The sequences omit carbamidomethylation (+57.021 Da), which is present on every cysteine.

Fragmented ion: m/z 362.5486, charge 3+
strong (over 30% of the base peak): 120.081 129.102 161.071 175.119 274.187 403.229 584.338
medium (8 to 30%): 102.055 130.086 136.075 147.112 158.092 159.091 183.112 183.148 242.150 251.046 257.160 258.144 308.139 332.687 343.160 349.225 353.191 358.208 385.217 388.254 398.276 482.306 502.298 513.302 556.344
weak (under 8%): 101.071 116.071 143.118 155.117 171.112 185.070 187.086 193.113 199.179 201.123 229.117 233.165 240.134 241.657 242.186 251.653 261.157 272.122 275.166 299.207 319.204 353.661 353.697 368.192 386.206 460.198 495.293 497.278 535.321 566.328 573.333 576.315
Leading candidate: KLGVDAVEVR
Reliability: near certain, 99%
Alternatives: none in contention
Modifications: none; Calculated mass: 1084.6241 Da; Cleavages seen: 8 of 9; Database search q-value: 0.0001; Measured neutral mass: 1084.624 Da; Order taken from the database: K1-L2
What each peak is: 403.229 [y(3)], 274.187 [y(2)], 175.119 [y(1)], 584.338 [b(6)], 513.302 [b(5)], 502.298 [y(4)], 385.217 [y(3)-H2O], 158.092 [y(1)-NH3], 102.055 [immonium E], 398.276 [b(4)], 556.344 [a(6)], 343.160 [internal GVDA], 143.118 [internal LG-CO], 201.123 [internal VE-CO], 573.333 [y(5)], 193.113 [y(3)-H2O^2+], 229.117 [internal VE], 242.186 [b(2)], 272.122 [internal GVD], 171.112 [internal LG], 251.653 [y(4)^2+], 495.293 [b(5)-H2O], 386.206 [y(3)-NH3], 566.328 [b(6)-H2O], 299.207 [b(3)]

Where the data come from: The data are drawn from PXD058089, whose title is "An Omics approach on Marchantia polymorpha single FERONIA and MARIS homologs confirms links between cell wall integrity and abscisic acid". The sample originates from Marchantia polymorpha. Experimental condition: run type: fraction series; material: thallus with rhizoids; pooled conditions: Tak-1, Tak-2, Mpfer-1, Mpmri-1; extract: strong cation exchange fractionation; fraction: SCX fraction 8. The sample was digested using trypsin. Instrument: Q Exactive Plus, HCD.